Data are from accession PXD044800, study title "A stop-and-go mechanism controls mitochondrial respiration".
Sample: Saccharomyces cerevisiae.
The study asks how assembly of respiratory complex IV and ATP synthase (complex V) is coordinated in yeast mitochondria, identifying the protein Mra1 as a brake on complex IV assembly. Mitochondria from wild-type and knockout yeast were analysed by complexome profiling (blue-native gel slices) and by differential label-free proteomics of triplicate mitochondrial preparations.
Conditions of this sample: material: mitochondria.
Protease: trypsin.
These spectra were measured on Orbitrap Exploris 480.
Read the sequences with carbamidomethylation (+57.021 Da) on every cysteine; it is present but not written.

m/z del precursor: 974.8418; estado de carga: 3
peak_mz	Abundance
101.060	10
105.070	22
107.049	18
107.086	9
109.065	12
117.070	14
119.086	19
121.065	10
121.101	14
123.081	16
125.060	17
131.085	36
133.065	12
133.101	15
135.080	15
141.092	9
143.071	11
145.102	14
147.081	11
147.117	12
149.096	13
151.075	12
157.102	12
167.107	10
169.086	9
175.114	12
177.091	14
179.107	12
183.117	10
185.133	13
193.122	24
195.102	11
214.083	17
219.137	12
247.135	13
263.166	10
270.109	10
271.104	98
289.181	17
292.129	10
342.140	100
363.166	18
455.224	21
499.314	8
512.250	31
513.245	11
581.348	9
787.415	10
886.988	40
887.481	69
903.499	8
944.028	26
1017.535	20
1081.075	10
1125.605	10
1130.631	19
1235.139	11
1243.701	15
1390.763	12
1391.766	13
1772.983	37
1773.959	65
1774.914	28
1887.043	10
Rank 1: (+27.99)-GQGALGYAQYLPGDIFLLTEQQLKDR
Certainty: 40%
Identified fragments: 214.083 b2, 270.109 PGD internal, 271.104 b3, 292.129 GYA internal, 342.140 b4, 363.166 YAQ internal, 455.224 b5, 512.250 b6, 886.988 y15++, 1017.535 y8, 1130.631 y9, 1243.701 y10, 1390.763 y11, 1391.766 y11 13C, 1772.983 y15, 1774.914 b17-H2O